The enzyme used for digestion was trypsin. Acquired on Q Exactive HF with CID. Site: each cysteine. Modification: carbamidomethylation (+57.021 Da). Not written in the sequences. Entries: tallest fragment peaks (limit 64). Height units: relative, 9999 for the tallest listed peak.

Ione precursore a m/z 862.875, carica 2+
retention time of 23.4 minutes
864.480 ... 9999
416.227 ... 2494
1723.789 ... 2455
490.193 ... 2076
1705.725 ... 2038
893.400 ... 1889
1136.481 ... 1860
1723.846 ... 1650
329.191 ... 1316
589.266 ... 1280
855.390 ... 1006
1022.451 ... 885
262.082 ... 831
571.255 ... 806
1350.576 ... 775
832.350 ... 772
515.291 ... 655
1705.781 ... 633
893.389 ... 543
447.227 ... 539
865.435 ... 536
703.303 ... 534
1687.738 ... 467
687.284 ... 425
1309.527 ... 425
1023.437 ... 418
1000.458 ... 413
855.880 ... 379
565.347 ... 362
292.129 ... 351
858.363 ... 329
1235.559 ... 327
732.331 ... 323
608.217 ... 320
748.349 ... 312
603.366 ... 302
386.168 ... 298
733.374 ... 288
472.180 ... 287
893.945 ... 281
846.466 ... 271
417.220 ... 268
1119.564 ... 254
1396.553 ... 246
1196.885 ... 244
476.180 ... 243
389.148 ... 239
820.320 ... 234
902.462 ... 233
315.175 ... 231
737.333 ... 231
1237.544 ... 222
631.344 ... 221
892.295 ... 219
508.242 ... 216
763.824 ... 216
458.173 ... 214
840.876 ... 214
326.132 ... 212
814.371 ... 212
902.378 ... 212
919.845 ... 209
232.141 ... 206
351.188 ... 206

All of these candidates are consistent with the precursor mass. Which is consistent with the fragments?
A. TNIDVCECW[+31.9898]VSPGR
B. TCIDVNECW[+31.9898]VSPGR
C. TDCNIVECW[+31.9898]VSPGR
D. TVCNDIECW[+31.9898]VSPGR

It's B: TCIDVNECW[+31.9898]VSPGR. Series b and y, matched ions: 11 for A, 18 for B, 11 for C and 11 for D.

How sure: 90%
Peak assignments:
| m/z | ion |
|---|---|
| 232.14 | y2 |
| 262.08 | b2 |
| 329.19 | y3 |
| 389.15 | int. CID |
| 416.23 | y4 |
| 472.18 | b4-H2O |
| 490.19 | b4 |
| 515.29 | y5 |
| 571.26 | b5-H2O |
| 589.27 | b5 |
| 703.30 | b6 |
| 732.33 | y12²⁺ |
| 733.37 | y6 |
| 832.35 | b7 |
| 893.39 | y7 |
| 1022.45 | y8 |
| 1136.48 | y9 |
| 1235.56 | y10 |
| 1309.53 | b10 |
| 1350.58 | y11 |
| 1396.55 | b11 |